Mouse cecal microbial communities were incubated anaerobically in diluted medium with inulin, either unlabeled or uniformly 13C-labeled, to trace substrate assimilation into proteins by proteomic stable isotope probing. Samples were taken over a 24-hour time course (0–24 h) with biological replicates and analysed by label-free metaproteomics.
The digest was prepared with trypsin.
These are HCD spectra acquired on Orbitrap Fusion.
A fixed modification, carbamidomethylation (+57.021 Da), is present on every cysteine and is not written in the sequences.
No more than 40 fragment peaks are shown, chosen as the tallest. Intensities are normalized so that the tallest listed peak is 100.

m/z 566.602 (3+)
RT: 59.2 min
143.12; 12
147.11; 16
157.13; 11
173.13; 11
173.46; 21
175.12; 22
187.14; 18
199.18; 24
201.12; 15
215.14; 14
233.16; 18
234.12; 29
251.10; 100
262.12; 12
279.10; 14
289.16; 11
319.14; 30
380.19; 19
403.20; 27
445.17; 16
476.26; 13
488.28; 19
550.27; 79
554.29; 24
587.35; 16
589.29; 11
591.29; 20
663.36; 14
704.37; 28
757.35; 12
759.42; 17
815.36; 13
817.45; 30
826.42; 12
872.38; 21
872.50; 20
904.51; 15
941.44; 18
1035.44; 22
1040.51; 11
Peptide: DYLEHVDYIFNNR
Match confidence: high
Chemical formula: C77H108N20O24 | Monoisotopic mass: 1696.7845 Da | Intensity explained: 51% | Neutral mass: 1696.784 Da
Peak labels: y1 = 175.12, internal FN-CO = 234.12, a2 = 251.10, internal FN = 262.12, b2 = 279.10, y2 = 289.16, internal LEH = 380.19, y3 = 403.20, y4 = 550.27, y9(2+) = 589.29, y5 = 663.36, b6 = 757.35, y6 = 826.42, b7 = 872.38, y7 = 941.44, b8 = 1035.44, y8 = 1040.51